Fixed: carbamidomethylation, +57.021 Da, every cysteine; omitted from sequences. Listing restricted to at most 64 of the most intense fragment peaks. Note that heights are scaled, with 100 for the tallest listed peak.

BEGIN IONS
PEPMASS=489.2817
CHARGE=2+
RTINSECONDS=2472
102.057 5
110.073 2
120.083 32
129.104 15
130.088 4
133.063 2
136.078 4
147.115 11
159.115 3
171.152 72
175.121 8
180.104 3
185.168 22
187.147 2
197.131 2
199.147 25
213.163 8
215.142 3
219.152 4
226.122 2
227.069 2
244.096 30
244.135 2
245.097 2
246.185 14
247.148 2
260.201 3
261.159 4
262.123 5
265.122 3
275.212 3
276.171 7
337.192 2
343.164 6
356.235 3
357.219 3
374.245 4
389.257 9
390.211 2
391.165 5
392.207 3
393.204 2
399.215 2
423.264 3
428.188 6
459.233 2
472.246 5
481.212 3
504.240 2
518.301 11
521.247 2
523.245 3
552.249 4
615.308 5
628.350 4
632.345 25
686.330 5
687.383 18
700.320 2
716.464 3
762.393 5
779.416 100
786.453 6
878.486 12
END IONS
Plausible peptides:
1. VVFNEITR - 99%
Chemical formula: C44H72N12O13 | Intensity explained: 64% | Bonds covered: 7 of 7 | Protein match: DNA topoisomerase 1 (topA, A0A1D2KVS2) | Position in protein: 108-115 | Measured neutral mass: 976.549 Da | Residues the ladder does not order: none
Peak identities:
102.057 imm(E)
120.083 imm(F)
171.152 a2
175.121 y1
187.147 IT-CO internal
197.131 IT-H2O internal
199.147 b2
215.142 IT internal
219.152 VF-CO internal
244.096 NE internal
247.148 VF internal
262.123 FN internal
276.171 y2
389.257 y3
390.211 y6 2+
391.165 FNE internal
518.301 y4
632.345 y5
762.393 y6-NH3
779.416 y6
878.486 y7

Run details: Sample details: material: bacterial cells; medium: meat simulation medium; time: exponential growth phase. Enzymatic digestion was performed using trypsin. The measurements used Q Exactive HF-X as the mass spectrometer and HCD for fragmentation.